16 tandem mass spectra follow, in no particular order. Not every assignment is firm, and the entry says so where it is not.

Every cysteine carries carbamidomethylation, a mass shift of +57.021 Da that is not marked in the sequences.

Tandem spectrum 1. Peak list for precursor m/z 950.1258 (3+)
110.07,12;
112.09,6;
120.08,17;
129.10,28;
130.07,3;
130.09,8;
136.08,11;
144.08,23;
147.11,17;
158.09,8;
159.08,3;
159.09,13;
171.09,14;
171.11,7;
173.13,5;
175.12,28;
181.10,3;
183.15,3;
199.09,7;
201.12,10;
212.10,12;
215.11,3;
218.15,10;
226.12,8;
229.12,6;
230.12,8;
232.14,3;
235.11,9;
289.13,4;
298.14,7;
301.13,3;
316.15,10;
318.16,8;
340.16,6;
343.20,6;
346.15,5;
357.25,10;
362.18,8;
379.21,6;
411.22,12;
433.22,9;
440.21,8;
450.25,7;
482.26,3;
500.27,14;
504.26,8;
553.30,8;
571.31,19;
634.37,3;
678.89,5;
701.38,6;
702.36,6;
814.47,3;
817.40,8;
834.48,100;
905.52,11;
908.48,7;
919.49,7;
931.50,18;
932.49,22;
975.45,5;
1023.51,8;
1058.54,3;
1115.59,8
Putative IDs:
* SATQTPADKDGIYDVEVEDLTNEPLK, about even, 60%
* something else, about even, 40%
Annotation:
129.10	y1-H2O+
130.09	y1-NH3+
136.08	immonium Y
147.11	y1+
159.08	b2+
357.25	y3+
701.38	y6+
814.47	y7+
1058.54	y9+

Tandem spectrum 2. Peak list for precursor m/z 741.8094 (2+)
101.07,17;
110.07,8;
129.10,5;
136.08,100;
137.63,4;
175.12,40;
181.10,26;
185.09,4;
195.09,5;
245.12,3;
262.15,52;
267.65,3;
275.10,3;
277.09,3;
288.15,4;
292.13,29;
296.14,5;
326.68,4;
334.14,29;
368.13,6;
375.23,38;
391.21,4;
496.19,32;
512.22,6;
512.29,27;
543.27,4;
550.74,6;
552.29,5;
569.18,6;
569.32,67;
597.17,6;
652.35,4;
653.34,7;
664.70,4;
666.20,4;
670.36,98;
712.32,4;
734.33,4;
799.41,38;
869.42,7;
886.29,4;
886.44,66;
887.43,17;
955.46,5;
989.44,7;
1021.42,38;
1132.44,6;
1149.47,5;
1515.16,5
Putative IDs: no confident match

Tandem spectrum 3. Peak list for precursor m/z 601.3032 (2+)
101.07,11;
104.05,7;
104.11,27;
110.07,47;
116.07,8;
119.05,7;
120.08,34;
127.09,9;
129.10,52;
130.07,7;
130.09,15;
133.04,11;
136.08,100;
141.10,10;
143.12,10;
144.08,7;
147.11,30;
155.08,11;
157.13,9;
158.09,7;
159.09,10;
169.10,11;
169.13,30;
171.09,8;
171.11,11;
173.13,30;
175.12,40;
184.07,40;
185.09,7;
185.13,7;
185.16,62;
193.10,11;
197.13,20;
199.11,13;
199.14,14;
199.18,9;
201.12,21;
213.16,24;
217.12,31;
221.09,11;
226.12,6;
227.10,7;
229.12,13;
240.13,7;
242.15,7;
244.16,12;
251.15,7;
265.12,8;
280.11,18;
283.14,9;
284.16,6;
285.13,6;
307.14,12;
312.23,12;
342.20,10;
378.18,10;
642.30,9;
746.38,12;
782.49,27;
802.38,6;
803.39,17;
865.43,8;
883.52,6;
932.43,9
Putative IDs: no confident match

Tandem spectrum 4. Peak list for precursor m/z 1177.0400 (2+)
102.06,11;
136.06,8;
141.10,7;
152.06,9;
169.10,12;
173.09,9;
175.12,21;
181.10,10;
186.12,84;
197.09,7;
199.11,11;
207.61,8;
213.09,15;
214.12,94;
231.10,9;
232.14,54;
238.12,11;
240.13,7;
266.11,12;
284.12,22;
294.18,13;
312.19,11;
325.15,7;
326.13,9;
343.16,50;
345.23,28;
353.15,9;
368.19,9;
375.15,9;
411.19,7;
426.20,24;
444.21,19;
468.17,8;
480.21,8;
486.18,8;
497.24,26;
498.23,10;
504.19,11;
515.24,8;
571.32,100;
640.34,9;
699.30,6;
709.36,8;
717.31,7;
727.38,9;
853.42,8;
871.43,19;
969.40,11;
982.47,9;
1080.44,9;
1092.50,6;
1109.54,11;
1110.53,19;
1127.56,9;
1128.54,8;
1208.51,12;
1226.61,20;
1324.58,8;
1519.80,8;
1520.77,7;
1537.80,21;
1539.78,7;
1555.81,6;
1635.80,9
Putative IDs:
* NVETASDPTIVQQGS[Phospho]SSPELGR via the M+1 peak, highly likely, 90%
Calculated mass: 2351.0642 Da | Order not fixed by the main ion series: N1-V2, S6-D7, P8-I10, G14-S17, P18-E19
Annotation:
102.06	immonium E
173.09	int TA
175.12	y1+
181.10	int PT-H2O
186.12	a2+
197.09	b2-NH3+
199.11	int PT
213.09	int DP
214.12	b2+
231.10	int ET
232.14	y2+
294.18	int PTI-H2O
312.19	int PTI
325.15	b3-H2O+
326.13	b3-NH3+
343.16	b3+
345.23	y3+
375.15	int TASD
426.20	b4-H2O+
444.21	b4+
497.24	b5-H2O+
515.24	b5+
571.32	y5+
640.34	y6-H2O+
699.30	b7-H2O+
717.31	b7+
727.38	y7-H2O+
871.43	y9-H3PO4+
969.40	y9+
1080.44	y10-NH3+
1109.54	b11-H2O+
1110.53	b11-NH3+
1127.56	b11+
1226.61	y12-H3PO4+
1324.58	y12+
1537.80	y15-H3PO4+

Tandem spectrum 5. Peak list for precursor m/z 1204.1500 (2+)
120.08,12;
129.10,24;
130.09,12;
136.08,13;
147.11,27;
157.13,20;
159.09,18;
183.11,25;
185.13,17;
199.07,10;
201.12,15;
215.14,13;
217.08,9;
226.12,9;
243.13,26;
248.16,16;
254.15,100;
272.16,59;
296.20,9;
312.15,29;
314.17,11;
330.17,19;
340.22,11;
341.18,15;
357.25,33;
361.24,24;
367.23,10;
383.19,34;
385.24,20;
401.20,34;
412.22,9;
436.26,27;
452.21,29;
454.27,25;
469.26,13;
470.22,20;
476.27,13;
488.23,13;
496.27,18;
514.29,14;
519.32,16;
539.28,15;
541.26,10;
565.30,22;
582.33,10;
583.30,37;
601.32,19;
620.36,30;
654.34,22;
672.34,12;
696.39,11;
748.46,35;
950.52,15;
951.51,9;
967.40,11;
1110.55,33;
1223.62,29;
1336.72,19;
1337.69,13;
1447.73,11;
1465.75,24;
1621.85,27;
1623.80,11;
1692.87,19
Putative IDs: no confident match

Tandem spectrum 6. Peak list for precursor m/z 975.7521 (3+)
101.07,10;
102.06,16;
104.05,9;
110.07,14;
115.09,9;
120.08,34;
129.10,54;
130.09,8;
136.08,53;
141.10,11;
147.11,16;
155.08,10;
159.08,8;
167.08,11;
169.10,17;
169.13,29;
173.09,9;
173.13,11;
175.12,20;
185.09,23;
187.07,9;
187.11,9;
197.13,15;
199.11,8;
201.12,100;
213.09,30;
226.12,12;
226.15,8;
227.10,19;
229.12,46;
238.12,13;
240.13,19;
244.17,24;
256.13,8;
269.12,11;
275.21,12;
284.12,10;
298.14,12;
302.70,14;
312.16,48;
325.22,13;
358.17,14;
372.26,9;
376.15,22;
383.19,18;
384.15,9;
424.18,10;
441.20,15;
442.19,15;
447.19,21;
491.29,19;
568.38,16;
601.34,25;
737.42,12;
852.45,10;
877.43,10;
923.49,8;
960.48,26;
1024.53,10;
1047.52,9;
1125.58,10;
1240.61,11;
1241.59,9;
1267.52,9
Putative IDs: not identified

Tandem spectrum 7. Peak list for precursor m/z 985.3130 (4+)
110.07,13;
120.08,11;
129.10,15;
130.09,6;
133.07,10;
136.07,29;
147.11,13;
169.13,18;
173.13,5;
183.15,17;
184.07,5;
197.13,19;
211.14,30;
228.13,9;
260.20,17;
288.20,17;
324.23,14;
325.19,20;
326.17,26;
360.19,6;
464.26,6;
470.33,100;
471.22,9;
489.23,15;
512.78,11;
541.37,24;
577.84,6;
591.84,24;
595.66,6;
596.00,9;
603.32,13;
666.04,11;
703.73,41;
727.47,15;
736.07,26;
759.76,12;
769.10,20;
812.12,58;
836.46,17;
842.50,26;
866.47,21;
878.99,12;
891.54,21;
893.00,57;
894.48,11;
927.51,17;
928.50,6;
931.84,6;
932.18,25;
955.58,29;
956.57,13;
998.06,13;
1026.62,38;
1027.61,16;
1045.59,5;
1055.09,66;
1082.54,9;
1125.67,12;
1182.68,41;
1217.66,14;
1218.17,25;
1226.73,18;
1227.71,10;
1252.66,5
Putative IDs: no peptide assigned

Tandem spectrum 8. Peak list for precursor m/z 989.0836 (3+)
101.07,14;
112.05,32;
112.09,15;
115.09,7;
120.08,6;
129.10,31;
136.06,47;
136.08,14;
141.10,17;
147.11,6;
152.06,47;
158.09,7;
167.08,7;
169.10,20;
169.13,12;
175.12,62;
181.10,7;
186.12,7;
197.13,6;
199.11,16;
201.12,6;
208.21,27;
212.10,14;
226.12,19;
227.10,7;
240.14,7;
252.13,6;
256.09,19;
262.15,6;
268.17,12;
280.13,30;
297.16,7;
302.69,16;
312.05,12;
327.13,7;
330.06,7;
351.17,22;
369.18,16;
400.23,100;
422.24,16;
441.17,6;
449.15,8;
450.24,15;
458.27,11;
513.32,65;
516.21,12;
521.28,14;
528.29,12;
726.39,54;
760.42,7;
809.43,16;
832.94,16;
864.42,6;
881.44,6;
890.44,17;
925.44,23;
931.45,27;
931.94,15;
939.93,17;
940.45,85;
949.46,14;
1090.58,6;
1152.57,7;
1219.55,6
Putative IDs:
* QTSSFYAPESQSDTDADDLT[Phospho]PTQPGAR, about even, 45%
* something else, about even, 55%
Annotation:
101.07	a1+
112.09	immonium R-NH3
120.08	immonium F
136.08	immonium Y
158.09	y1-NH3+
175.12	y1+
212.10	b2-H2O+
226.12	int PGA
400.23	y4+
528.29	y5+
726.39	y7+
809.43	y8-H3PO4+
1152.57	y11-H3PO4+

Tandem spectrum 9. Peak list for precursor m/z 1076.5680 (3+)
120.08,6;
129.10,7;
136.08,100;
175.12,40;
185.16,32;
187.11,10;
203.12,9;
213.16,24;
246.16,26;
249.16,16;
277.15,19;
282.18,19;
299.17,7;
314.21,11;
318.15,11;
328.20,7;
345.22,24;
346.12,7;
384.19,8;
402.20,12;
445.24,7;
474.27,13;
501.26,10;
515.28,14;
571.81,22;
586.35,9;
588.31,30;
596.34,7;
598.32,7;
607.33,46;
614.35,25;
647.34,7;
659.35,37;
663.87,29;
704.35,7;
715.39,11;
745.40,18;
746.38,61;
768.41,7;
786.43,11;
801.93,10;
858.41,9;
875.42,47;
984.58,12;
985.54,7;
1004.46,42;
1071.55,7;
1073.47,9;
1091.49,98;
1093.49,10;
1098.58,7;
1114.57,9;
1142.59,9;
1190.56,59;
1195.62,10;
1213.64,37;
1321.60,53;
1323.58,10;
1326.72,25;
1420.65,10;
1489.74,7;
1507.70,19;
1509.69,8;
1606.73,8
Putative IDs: unidentified

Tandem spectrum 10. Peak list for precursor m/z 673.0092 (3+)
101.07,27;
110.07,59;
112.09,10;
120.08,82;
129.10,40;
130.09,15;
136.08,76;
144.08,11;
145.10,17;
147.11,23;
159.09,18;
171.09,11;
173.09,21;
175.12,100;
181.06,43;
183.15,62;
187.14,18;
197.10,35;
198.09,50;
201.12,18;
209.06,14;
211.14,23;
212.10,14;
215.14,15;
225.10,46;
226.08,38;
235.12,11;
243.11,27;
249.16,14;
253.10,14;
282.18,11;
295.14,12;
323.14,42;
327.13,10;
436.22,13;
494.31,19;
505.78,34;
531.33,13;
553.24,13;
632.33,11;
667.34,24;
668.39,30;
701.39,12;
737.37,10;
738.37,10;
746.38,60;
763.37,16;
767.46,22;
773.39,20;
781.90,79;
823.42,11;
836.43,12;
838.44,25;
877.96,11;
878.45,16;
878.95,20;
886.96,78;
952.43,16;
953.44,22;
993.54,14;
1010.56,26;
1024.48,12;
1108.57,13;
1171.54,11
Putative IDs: unassigned

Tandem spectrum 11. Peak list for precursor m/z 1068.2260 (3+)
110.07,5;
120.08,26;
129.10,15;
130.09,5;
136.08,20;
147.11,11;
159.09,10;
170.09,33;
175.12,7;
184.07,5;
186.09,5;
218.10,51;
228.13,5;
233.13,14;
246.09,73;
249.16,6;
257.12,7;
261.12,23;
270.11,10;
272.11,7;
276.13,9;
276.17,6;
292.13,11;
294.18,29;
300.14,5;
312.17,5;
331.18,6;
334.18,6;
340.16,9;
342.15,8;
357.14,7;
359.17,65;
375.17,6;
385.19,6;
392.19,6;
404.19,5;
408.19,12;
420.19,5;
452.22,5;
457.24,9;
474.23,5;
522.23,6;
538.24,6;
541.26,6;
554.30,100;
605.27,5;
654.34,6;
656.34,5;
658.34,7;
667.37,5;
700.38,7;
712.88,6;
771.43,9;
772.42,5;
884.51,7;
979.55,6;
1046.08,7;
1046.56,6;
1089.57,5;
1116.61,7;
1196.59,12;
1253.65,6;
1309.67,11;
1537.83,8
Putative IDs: no confident match

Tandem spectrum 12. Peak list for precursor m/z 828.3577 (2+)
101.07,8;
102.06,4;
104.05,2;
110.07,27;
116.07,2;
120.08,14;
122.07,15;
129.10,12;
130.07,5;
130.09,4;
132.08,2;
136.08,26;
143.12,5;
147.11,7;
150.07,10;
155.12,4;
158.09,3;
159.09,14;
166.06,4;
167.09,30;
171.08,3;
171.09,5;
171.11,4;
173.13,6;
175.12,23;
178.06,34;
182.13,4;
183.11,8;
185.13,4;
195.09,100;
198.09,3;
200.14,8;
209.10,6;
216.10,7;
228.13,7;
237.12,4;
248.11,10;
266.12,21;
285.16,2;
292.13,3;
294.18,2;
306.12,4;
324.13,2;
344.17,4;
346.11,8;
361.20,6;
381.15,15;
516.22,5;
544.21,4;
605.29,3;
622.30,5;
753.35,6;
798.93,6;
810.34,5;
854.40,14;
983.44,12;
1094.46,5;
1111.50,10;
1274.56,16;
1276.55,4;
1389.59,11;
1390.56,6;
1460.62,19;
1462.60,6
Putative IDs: no reliable match

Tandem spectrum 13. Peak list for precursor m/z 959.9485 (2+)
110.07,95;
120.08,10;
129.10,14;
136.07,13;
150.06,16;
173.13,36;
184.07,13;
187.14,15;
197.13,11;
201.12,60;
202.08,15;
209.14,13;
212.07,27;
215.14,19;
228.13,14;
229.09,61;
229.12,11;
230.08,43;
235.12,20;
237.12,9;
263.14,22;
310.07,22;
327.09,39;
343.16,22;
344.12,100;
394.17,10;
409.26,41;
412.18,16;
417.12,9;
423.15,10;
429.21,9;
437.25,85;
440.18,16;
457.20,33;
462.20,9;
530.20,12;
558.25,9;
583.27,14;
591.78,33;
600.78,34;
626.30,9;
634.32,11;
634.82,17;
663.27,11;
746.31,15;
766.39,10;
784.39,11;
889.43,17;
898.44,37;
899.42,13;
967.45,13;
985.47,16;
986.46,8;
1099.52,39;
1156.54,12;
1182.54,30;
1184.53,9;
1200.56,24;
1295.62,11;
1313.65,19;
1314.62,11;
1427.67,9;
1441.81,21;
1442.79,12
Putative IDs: not identified

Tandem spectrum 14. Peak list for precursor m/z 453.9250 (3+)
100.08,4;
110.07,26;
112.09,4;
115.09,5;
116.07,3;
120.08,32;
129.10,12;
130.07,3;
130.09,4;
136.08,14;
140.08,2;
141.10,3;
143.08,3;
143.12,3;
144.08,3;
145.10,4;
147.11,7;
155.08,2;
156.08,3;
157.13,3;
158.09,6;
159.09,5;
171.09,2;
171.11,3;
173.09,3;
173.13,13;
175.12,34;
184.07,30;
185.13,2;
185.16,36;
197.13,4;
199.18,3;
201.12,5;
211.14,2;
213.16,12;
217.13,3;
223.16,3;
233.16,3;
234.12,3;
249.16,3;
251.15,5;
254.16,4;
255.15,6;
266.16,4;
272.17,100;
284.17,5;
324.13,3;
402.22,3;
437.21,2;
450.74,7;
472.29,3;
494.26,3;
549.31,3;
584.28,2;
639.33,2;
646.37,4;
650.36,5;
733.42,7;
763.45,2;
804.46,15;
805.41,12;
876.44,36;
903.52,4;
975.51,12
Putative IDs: no reliable match

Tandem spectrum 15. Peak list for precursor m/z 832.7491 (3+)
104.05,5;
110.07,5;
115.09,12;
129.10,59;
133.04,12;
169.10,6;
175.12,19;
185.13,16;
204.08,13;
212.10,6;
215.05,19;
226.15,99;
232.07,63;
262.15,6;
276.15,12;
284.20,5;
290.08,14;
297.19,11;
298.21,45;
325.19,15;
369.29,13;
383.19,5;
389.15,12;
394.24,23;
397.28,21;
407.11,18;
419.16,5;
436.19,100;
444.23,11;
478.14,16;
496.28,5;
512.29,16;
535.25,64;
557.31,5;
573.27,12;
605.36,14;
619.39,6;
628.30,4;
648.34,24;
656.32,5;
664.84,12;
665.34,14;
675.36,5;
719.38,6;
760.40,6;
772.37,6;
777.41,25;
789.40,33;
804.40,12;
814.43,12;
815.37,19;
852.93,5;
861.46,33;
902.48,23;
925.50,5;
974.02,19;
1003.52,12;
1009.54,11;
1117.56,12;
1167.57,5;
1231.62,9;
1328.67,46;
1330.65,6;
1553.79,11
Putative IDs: unidentified

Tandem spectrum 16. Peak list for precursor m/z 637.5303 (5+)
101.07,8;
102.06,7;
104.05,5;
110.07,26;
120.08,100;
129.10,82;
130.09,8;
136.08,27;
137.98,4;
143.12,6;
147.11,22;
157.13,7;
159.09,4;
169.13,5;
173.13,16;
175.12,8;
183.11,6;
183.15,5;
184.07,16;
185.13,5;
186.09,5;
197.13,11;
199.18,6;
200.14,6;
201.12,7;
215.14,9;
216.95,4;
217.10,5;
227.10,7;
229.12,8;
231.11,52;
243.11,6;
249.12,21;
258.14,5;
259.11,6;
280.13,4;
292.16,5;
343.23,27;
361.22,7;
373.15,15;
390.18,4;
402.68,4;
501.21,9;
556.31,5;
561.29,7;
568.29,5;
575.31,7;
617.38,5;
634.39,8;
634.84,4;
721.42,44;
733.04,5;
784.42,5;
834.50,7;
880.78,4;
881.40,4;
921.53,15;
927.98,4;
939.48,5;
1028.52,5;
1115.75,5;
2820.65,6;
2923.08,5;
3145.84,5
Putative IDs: unknown

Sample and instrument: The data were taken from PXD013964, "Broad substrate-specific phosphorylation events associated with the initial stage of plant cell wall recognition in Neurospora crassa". The sample originates from Neurospora crassa. Peptides were produced with trypsin as the protease. The mass spectrometer used for acquisition was Q Exactive.